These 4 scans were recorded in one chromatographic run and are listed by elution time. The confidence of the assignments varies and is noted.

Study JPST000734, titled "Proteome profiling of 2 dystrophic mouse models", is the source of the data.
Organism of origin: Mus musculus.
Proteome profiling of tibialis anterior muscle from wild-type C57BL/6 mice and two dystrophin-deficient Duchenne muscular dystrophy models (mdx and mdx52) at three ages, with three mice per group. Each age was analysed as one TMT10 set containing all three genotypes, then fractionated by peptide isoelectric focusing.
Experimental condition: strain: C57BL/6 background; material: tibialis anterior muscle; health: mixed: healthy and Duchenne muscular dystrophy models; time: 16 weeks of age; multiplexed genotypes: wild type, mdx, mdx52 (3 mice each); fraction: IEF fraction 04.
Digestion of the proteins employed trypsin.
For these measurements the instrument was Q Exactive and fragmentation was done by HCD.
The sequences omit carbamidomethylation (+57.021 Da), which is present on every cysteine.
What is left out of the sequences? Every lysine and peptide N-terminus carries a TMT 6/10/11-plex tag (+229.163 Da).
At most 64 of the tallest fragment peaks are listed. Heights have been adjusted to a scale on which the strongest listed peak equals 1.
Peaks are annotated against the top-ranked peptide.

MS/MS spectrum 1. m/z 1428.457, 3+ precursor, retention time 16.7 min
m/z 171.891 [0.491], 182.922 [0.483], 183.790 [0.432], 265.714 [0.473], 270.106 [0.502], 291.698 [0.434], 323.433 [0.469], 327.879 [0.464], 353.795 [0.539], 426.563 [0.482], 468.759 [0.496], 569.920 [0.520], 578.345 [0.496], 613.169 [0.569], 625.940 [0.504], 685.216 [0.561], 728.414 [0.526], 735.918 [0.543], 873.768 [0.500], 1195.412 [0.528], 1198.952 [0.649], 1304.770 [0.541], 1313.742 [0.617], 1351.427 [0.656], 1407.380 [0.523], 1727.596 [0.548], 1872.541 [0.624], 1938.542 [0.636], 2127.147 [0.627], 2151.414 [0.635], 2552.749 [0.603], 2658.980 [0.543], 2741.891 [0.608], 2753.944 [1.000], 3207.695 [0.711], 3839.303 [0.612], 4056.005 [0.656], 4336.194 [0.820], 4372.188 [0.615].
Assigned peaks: no ion series assigned
Interpretation: unidentified

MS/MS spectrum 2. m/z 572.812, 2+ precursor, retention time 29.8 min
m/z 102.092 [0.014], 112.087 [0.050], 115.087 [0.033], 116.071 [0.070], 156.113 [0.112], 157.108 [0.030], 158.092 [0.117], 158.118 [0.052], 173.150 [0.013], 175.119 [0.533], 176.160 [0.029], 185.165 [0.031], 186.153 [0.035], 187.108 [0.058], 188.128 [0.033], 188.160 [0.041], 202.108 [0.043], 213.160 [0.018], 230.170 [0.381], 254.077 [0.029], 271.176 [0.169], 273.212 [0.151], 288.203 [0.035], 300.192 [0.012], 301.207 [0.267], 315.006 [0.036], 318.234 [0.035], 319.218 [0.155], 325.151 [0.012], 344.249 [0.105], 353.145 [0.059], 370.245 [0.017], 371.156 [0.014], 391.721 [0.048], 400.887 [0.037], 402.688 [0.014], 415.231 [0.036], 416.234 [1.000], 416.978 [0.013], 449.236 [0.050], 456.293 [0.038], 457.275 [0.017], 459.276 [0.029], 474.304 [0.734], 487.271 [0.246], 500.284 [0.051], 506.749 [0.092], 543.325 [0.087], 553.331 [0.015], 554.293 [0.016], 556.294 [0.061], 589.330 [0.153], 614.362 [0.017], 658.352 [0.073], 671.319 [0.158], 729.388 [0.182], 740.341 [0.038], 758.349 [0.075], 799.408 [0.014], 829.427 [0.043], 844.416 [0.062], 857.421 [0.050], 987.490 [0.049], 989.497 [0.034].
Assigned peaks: [(416.23, "b2"), (175.12, "y1"), (230.17, "intact tag"), (301.21, "b1"), (729.39, "y6"), (273.21, "a1"), (158.09, "y1-NH3"), (844.42, "y7"), (112.09, "imm R-NH3"), (157.11, "y1-H2O")]
Interpretation: ADLESPQR, low, 50%

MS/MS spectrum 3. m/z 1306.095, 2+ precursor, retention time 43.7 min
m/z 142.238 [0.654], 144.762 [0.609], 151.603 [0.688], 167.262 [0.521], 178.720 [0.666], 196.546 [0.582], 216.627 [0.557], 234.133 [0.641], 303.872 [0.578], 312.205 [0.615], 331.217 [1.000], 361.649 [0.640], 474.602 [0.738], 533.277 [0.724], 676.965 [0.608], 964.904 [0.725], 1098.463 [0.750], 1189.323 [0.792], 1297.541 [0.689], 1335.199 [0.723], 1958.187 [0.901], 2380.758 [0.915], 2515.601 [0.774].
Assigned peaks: no ion series assigned
Interpretation: no confident match

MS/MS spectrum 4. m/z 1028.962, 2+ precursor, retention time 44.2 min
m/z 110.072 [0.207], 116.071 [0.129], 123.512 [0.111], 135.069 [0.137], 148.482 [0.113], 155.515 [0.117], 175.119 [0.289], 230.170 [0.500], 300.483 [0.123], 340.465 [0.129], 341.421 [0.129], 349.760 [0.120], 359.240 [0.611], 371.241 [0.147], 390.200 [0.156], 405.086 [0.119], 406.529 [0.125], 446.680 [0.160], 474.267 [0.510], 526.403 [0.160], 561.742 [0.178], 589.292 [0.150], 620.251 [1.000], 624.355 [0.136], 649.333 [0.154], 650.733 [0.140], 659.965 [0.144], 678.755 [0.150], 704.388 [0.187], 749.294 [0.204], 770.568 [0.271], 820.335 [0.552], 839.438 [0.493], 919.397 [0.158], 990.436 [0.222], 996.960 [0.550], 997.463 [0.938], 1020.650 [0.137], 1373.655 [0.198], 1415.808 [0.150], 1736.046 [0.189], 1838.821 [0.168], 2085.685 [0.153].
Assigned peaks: [(620.25, "b3"), (997.46, "parent-CH4SO^2+ iso1"), (820.34, "b5"), (996.96, "parent-CH4SO^2+"), (230.17, "intact tag"), (175.12, "y1"), (990.44, "b7"), (749.29, "b4"), (919.40, "b6"), (390.20, "b1"), (371.24, "y3-CH4SO")]
Interpretation: CDDEAVAEICTEM(+15.99)LR, very high, 99%